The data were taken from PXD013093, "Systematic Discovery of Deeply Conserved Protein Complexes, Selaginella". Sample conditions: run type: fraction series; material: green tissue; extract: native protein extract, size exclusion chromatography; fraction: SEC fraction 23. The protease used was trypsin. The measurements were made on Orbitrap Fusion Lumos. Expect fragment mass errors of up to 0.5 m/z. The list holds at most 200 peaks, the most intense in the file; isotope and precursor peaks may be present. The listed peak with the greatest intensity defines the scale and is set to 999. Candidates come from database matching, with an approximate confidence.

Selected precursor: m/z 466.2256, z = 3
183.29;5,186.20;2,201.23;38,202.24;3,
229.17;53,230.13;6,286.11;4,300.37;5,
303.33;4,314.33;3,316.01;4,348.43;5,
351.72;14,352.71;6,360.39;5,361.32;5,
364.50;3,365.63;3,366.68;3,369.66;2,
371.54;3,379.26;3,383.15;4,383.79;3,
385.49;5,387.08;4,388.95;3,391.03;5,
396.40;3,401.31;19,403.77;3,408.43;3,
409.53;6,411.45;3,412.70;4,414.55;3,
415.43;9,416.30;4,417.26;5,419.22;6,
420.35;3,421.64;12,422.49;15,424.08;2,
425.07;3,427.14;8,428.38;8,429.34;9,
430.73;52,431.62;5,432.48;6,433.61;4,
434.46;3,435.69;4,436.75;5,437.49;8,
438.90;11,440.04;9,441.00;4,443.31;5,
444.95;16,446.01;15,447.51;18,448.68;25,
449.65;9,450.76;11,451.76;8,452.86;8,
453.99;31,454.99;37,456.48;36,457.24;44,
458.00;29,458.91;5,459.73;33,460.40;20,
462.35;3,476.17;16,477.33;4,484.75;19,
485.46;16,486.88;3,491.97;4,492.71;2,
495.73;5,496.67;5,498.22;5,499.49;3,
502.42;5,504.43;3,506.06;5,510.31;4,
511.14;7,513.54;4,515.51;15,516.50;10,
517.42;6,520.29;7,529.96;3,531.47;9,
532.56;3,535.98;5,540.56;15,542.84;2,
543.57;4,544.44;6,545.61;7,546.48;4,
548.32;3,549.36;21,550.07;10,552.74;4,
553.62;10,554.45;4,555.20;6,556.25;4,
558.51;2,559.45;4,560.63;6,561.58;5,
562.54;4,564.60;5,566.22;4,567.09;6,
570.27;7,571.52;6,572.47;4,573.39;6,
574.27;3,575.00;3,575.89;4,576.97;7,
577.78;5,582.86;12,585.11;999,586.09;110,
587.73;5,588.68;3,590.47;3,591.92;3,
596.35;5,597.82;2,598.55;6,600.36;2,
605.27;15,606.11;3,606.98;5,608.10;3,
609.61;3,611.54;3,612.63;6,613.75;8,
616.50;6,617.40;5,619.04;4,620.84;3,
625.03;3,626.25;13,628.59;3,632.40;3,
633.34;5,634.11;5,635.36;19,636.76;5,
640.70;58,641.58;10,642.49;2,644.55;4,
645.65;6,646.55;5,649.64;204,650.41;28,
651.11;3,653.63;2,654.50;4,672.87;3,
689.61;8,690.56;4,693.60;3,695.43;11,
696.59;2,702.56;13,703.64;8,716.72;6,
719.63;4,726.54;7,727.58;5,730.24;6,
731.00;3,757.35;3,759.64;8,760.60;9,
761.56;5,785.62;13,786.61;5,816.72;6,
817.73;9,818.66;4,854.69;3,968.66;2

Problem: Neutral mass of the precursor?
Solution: 1395.655 Da, found by subtracting 1.00728 from the m/z and multiplying the difference by 3.

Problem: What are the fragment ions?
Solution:
a2: 201.23
b2: 229.17
y9^2: 549.36
y10^2: 585.11
y11^2: 649.64

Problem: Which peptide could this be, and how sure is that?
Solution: VEAEEHPEISEK
Certainty: very high, 99%

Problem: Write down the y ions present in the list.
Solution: y9, y10 and y11.

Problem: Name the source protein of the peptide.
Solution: Uncharacterized protein GRXs3 (GRXs3, D8SRX5), residues 56 to 67; the same sequence is also encoded elsewhere (other genes: 1).

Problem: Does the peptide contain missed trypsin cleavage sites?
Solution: Count: 0.